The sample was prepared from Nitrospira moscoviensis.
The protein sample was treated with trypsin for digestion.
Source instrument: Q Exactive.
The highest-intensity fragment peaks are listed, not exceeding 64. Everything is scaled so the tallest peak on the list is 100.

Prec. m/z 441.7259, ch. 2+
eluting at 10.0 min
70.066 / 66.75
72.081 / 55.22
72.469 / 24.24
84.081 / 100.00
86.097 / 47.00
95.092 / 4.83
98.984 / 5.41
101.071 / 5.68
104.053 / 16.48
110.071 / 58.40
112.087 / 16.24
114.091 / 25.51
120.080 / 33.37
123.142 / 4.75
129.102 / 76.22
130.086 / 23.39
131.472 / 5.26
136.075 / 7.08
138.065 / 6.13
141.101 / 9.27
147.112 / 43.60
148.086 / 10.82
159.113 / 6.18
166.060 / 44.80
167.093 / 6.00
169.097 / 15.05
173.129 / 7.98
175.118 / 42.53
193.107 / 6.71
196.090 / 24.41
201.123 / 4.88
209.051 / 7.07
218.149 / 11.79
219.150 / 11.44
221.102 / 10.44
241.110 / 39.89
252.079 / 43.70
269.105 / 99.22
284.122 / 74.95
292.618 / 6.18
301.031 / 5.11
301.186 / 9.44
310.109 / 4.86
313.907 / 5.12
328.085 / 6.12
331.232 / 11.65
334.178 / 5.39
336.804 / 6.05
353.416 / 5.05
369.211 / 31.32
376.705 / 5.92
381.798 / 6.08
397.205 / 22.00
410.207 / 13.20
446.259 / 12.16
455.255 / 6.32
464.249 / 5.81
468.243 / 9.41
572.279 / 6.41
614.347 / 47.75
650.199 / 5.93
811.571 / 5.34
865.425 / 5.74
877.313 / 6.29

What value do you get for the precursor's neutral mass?
The value is 881.437 Da, the product of (m/z − 1.00728) and 2.

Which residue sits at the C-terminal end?
K = lysine.

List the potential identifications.
MHPADIAK (99%)

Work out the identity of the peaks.
70.066,imm P
84.081,imm K-NH3
86.097,imm L/I
104.053,imm M
110.071,imm H
129.102,y1-H2O
130.086,y1-NH3
147.112,y1
201.123,y2-NH3
218.149,y2
241.110,a2
269.105,b2
284.122,PAD internal
331.232,y3
397.205,PADI internal
446.259,y4
468.243,PADIA internal
614.347,y6

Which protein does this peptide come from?
Magnesium transporter MgtE (mgtE, A0A0K2GGS2), residues 66 to 73.